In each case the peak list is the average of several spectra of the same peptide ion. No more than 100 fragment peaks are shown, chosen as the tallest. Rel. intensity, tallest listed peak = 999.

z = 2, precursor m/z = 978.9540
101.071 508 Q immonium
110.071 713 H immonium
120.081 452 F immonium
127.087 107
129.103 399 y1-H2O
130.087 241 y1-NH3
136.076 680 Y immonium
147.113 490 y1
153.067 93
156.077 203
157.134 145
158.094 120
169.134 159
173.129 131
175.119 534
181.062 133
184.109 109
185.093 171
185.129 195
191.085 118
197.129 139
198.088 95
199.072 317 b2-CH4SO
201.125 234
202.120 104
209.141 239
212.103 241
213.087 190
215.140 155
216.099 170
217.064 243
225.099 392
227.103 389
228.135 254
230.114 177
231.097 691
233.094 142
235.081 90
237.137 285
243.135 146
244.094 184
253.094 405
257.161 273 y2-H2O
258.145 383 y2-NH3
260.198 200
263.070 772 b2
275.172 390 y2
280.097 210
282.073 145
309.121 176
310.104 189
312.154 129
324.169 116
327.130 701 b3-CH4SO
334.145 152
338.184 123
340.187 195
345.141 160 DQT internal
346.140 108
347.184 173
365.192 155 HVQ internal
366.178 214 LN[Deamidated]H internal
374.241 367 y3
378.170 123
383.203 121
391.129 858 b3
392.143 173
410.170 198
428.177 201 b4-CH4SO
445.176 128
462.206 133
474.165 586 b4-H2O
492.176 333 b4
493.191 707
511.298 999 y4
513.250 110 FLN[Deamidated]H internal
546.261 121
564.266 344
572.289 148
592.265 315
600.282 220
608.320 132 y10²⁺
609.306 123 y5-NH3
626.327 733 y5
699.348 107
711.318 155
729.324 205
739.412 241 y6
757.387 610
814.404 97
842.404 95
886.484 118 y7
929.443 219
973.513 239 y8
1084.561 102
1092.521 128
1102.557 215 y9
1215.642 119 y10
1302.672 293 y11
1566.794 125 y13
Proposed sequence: M[Oxidation]DQTYSLESFLN[Deamidated]HVQK
Confidence: confident
Modified residues: oxidation on M1 and deamidation on N12
Elemental formula: C85H129N21O30S
Monoisotopic mass: 1955.8935 Da
Intensity explained: 48%
Protein: NADP-specific glutamate dehydrogenase (gdhA, P00370)
Residues: 1-16
Organism: Escherichia coli
Order taken from the database: M1-D2

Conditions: This one is from Escherichia coli. The fragmentation method was HCD.